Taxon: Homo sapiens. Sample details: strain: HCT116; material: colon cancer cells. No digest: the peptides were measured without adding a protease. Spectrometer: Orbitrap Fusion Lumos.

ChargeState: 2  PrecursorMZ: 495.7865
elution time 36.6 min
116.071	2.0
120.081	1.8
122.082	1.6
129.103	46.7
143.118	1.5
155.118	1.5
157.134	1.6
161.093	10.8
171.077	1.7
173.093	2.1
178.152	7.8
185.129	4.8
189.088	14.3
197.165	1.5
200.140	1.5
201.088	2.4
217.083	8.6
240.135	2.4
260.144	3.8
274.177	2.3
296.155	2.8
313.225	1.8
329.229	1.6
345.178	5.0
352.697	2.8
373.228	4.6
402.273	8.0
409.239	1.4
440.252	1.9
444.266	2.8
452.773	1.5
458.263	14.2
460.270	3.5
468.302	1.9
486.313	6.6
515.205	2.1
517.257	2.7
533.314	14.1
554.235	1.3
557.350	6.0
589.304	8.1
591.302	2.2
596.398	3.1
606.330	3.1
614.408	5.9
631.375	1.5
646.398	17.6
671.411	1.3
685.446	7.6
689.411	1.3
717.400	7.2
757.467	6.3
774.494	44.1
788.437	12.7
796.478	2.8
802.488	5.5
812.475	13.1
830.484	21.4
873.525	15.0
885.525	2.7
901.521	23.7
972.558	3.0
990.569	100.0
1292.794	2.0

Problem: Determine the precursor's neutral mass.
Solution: 989.558 Da, where the mass equals 2 times (m/z − 1.00728).

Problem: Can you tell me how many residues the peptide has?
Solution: Residue count: 9.

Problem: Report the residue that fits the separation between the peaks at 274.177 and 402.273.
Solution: Gap 128.096: lysine (K), residue mass 128.095.

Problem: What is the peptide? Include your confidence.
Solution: SEKIMKLAA 0.99

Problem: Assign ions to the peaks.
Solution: 157.134 = internal LA-CO, 161.093 = y2, 185.129 = internal LA, 189.088 = a2, 217.083 = b2, 260.144 = internal MK, 274.177 = y3, 313.225 = internal KLA, 345.178 = b3, 373.228 = internal KIM, 402.273 = y4, 440.252 = b4-H2O, 444.266 = internal MKLA, 458.263 = b4, 486.313 = internal IMKL, 533.314 = y5, 589.304 = b5, 646.398 = y6, 717.400 = b6, 757.467 = y7-NH3, 774.494 = y7, 802.488 = a7, 812.475 = b7-H2O, 830.484 = b7, 873.525 = a8, 885.525 = y8-H2O, 901.521 = b8, 990.569 = prec

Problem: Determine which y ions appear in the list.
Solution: y2, y3, y4, y5, y6 and y7.

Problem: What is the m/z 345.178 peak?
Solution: The ion b3 gives the peak at m/z 345.178; it corresponds to the first 3 residues (SEK), charge 1+.

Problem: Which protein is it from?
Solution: 60S ribosome subunit biogenesis protein NIP7 homolog (NIP7, Q9Y221), residues 48 to 56.